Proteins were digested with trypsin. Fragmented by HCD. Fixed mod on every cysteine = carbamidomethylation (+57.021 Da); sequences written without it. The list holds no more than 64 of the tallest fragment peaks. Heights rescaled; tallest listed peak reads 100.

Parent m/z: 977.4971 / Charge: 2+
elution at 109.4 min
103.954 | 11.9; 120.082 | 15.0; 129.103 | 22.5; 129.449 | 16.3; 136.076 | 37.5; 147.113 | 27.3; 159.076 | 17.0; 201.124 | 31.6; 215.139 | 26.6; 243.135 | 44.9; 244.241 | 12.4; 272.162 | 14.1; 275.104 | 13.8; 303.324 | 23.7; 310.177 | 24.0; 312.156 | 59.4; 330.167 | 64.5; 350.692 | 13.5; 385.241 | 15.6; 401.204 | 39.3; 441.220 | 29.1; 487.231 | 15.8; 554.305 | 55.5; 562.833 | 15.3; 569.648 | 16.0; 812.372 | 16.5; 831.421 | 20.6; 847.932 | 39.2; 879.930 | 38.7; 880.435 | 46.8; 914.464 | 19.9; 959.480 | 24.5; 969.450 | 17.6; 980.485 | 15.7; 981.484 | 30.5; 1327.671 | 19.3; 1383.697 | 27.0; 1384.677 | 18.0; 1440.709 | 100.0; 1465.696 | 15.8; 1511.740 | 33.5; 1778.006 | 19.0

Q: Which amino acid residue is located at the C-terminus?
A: That is lysine (K).

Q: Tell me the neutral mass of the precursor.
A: 1952.980 Da, where the mass equals 2 times (m/z − 1.00728).

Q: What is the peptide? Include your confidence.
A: IESLAGGGESDSALILMYK
Certainty: 99%

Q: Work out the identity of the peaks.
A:
- y14, 1440.709
- b3, 330.167
- b3-H2O, 312.156
- y4, 554.305
- b2, 243.135
- ESLA internal, 401.204
- y17-NH3^2, 847.932
- immonium Y, 136.076
- y15, 1511.740
- SL internal, 201.124
- y3, 441.220
- y1, 147.113
- y13, 1383.697
- a2, 215.139
- y2, 310.177
- y1-H2O, 129.103
- SA internal, 159.076
- SLA internal, 272.162

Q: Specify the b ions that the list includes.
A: b2 and b3.

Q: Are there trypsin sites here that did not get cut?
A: Missed sites: 0.